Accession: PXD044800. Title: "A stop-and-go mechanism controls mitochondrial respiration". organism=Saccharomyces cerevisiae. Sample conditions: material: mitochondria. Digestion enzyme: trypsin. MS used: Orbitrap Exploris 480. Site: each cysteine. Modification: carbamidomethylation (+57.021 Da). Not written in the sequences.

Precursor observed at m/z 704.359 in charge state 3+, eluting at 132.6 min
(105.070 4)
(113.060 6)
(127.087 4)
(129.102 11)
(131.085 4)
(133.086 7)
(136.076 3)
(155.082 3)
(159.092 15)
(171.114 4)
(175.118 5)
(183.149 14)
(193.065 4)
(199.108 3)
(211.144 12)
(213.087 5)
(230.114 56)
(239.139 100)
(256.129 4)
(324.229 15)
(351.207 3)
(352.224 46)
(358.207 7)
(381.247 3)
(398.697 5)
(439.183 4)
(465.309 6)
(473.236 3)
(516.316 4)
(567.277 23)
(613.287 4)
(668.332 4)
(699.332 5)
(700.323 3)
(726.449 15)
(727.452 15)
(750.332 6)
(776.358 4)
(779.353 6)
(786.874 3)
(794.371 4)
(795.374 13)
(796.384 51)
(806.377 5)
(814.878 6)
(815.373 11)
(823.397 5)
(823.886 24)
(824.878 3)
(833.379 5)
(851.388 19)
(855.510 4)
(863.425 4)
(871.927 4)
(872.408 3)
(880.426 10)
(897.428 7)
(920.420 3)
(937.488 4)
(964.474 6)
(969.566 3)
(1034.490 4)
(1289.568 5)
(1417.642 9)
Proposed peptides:
1. [+27.9949]-IPLLGPTLEDHTPPEDKPN (prob. 85%)
Mods: formylation on the N-terminus
Formula: C94H147N23O32
Theoretical neutral mass: 2110.0583 Da
Explained intensity: 67%
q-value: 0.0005
From protein: Cytochrome b-c1 complex subunit 10, mitochondrial (QCR10, P37299)
Taxon: Saccharomyces cerevisiae
Observed mass: 2110.055 Da
Stretches of unproven order: I1-P2, P6-D10, P14-E15, P18-N19
Ions assigned:
127.087,int. GP-28
155.082,int. GP
171.114,int. LG
199.108,int. PT
211.144,a2
213.087,y2-17
230.114,y2
239.139,b2
256.129,int. GPT
324.229,a3
352.224,b3
358.207,y3
381.247,int. PLLG
398.697,y7^2+
439.183,int. PPED
465.309,b4
473.236,y4
567.277,int. PPEDK
699.332,y6
779.353,y7-17
795.374,y14^2+
796.384,y7
814.878,y15-18^2+
815.373,y15-17^2+
823.886,y15^2+
880.426,y16^2+
897.428,y8
1034.490,y9